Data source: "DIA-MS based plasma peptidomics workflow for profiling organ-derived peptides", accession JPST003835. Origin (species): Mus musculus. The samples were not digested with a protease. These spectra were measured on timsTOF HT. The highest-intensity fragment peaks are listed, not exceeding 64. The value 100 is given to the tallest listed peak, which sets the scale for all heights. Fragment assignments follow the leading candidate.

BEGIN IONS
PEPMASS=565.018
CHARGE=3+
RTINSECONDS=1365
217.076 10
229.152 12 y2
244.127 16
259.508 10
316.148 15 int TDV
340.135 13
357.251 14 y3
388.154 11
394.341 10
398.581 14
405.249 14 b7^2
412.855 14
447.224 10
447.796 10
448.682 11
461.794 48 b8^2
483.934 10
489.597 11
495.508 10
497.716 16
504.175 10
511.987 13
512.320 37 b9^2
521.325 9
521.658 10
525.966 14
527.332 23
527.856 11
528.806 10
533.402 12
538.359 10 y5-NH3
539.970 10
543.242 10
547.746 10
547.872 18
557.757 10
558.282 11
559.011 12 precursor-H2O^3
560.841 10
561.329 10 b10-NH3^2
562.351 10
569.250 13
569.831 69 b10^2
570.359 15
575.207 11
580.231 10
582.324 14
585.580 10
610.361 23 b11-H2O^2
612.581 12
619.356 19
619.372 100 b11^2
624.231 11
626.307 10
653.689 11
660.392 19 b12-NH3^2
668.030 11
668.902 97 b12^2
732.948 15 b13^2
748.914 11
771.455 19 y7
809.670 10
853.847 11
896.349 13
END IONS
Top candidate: RLKKPADITDVVKPI (99%)
Modified residues: none | Formula: C77H137N21O21 | Intensity explained: 48% | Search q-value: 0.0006 | Precursor neutral mass: 1692.032 Da | Order taken from the database: R1-D7, P14-I15